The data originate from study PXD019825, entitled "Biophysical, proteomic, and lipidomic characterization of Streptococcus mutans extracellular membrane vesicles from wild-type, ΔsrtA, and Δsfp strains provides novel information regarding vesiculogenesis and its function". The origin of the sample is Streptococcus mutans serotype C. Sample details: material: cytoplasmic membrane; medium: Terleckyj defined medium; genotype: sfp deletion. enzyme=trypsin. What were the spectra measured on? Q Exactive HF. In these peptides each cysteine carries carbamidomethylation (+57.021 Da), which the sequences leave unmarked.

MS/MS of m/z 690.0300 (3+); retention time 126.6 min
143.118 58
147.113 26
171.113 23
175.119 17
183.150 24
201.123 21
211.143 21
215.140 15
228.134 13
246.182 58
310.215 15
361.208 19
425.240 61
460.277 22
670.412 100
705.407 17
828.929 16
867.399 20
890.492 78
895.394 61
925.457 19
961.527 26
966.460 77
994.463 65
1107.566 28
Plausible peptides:
  GLIESMANGVLAGYPIVDVK with a sodium ion in place of a proton (+21.982 Da) (unlocalised) 0.90
Protein: Elongation factor G (fusA, Q8DVV4)
Residues: 543-562
Species: Streptococcus mutans
Observed mass: 2067.068 Da
Marked peaks: 143.118 a2 | 147.113 y1 | 171.113 b2 | 183.150 internal PI-28 | 211.143 internal PI | 246.182 y2 | 310.215 internal PIV | 361.208 y3 | 425.240 internal PIVD | 460.277 y4 | 670.412 y6 | 867.399 a9 | 890.492 y8 | 895.394 b9 | 961.527 y9 | 994.463 b10